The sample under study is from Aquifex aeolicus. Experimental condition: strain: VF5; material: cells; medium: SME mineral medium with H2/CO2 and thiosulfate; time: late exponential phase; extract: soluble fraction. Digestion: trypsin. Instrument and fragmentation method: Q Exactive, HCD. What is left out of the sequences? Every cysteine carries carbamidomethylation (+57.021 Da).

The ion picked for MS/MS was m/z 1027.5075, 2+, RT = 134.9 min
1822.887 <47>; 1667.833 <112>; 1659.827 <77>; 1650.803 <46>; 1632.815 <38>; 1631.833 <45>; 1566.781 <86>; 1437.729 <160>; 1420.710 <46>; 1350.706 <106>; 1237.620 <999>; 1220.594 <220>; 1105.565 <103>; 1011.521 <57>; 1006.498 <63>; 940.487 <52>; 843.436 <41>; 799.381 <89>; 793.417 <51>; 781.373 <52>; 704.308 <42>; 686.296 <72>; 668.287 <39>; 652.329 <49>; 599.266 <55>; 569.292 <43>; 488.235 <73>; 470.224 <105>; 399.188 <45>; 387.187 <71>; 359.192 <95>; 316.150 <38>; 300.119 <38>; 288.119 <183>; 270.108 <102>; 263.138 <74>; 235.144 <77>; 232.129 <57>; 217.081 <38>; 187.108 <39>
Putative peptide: ATDVTESLPEAFREIYVN
Match probability: 0.99
Monoisotopic mass: 2053.0004 Da; Error: +0.0 ppm; Bonds covered: 11 of 17; Precursor neutral mass: 2053.000 Da
Fragment assignments: int TD 217.08, y2 232.13, int YV-28 235.14, int YV 263.14, b3-18 270.11, b3 288.12, int TDV 316.15, a4 359.19, b4 387.19, b5-18 470.22, b5 488.24, b6-18 599.27, b7-18 686.30, b7 704.31, y6 793.42, b8-18 799.38, y7 940.49, y8 1011.52, y10-17 1220.59, y10 1237.62, y11 1350.71, y12-17 1420.71, y12 1437.73, y13 1566.78, a15 1631.83, y14-17 1650.80, b15 1659.83, y14 1667.83, b16 1822.89